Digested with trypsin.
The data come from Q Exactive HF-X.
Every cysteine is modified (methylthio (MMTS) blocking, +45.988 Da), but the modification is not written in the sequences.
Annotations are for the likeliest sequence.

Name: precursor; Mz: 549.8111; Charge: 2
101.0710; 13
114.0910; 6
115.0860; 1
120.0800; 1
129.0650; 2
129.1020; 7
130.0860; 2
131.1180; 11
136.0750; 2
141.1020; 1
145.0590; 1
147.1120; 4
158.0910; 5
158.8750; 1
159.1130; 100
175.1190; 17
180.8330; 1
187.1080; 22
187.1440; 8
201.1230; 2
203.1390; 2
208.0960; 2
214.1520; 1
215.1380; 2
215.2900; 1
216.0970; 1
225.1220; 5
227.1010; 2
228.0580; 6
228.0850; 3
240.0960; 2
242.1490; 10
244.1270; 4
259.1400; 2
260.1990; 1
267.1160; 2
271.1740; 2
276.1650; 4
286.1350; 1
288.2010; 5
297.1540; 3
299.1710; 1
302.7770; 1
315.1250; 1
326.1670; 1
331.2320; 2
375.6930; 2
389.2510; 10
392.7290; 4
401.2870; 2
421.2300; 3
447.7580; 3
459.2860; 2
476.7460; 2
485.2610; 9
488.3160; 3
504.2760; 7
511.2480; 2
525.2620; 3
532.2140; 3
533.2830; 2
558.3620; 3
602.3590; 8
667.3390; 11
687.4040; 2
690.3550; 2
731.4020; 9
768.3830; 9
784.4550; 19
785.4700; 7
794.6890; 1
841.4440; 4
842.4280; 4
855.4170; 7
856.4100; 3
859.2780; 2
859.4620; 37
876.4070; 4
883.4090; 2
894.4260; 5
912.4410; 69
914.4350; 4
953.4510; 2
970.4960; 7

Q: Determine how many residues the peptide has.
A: 11 residues long.

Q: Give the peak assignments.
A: {"101.0710": "immonium Q", "129.1020": "y1-H2O", "130.0860": "y1-NH3", "147.1120": "y1", "159.1130": "a2", "187.1080": "b2", "260.1990": "y2", "271.1740": "y6-NH3 2+", "297.1540": "b3-H2O", "299.1710": "internal-VGAA", "326.1670": "internal-PEV", "331.2320": "y3", "392.7290": "y8 2+", "447.7580": "y9-H2O 2+", "459.2860": "y5", "525.2620": "internal-PEVGAA", "558.3620": "y6", "687.4040": "y7", "768.3830": "b8", "784.4550": "y8"}

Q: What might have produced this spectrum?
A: VSQPEVGAAIK 99%

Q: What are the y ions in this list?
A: y1, y2, y3, y5, y6, y7 and y8.

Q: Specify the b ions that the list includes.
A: b2 and b8.

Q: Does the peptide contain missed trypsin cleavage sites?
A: Zero.

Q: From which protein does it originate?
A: Telomeric repeat-binding factor 2-interacting protein 1 (TERF2IP, Q9NYB0), residues 306 to 316.